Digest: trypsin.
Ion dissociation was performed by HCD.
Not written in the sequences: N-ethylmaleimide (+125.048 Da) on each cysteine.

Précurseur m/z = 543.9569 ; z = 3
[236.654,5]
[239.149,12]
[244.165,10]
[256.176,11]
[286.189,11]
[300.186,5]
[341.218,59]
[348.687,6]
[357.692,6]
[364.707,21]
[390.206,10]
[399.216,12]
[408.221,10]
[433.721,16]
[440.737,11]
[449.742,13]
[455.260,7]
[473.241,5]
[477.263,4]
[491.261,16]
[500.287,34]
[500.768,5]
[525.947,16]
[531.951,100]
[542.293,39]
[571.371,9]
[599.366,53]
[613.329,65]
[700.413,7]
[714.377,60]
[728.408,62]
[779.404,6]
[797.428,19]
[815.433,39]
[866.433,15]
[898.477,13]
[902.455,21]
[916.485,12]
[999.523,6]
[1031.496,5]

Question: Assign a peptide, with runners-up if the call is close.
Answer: VRPFVESTTASNPPK 99%

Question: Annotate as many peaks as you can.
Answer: b2-NH3 at 239.149, y2 at 244.165, b2 at 256.176, b5++ at 300.186, y3 at 341.218, y7-H2O++ at 348.687, y7++ at 357.692, b6++ at 364.707, b7-H2O++ at 399.216, b7++ at 408.221, b8-H2O++ at 449.742, y4 at 455.260, internal PFVE at 473.241, y5 at 542.293, a5 at 571.371, b5 at 599.366, y6 at 613.329, a6 at 700.413, y7 at 714.377, b6 at 728.408, b7-H2O at 797.428, b7 at 815.433, b8-H2O at 898.477, y9 at 902.455, b8 at 916.485, b9-H2O at 999.523, y10 at 1031.496